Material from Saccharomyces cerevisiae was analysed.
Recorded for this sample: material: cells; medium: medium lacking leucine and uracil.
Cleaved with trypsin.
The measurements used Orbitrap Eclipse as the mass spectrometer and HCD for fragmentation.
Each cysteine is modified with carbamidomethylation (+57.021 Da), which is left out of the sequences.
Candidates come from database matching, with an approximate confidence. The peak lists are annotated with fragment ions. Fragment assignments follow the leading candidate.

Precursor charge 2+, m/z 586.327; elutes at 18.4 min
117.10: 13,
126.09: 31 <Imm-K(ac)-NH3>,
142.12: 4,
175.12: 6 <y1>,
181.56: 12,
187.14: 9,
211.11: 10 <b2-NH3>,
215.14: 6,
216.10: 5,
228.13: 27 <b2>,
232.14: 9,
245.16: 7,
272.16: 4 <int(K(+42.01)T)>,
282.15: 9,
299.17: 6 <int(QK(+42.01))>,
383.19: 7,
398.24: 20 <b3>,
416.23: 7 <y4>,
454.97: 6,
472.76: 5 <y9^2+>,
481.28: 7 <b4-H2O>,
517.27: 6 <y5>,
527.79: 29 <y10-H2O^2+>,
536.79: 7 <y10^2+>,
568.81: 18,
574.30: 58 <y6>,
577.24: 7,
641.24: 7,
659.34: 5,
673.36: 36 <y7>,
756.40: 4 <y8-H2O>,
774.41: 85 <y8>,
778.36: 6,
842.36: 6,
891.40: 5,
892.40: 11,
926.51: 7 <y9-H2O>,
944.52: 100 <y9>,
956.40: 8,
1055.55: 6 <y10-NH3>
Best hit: VQK(+42.01)TVGTSGPR
Confidence: 0.99
Modifications: acetylation on K3; Chemical formula: C49H86N16O17; Theoretical neutral mass: 1170.6357 Da; Intensity explained: 74%; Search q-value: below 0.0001; Organism: Saccharomyces cerevisiae; Measured neutral mass: 1170.639 Da; Stretches of unproven order: S8-P10